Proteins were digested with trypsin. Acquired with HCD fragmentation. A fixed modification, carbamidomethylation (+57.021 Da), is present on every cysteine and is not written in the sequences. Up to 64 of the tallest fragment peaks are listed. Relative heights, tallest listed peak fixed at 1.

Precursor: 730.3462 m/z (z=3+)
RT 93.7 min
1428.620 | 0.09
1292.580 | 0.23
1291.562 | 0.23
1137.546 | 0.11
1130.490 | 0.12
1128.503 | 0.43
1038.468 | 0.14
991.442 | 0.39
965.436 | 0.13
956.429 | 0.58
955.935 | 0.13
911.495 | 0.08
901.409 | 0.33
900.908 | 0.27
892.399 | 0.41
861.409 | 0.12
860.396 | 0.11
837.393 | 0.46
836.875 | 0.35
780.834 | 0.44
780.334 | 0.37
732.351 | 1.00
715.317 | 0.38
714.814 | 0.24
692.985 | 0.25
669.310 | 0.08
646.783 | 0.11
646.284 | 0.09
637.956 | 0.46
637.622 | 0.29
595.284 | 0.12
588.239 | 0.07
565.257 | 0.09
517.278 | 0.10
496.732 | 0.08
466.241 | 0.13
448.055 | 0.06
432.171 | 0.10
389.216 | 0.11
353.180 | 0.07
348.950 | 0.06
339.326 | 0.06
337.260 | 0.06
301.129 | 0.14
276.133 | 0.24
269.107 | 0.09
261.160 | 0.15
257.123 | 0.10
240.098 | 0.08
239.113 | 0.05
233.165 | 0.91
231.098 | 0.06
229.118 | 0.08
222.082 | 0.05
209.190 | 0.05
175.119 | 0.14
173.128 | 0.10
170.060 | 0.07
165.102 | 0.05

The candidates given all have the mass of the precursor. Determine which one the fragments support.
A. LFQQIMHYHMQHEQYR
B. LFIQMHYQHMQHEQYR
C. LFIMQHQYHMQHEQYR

Select A (LFQQIMHYHMQHEQYR). Matching the b and y ions to the spectrum gives 17 for A, 9 for B and 11 for C.

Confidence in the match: 99%
Peak assignments:
175.119,y1
233.165,a2
257.123,QQ internal
261.160,b2
269.107,MH internal
276.133,FQ internal
301.129,HY internal
389.216,b3
432.171,MHY internal
466.241,y3
517.278,b4
595.284,y4
646.284,y9 2+
646.783,y9 2+ 13C
714.814,y10 2+
715.317,y5-NH3
780.334,y11 2+
780.834,y11 2+ 13C
836.875,y12 2+
860.396,y6
892.399,y13-NH3 2+
900.908,y13 2+
901.409,y13 2+ 13C
955.935,y14-H2O 2+
956.429,y14-NH3 2+
991.442,y7
1038.468,y15 2+
1128.503,y8
1291.562,y9
1428.620,y10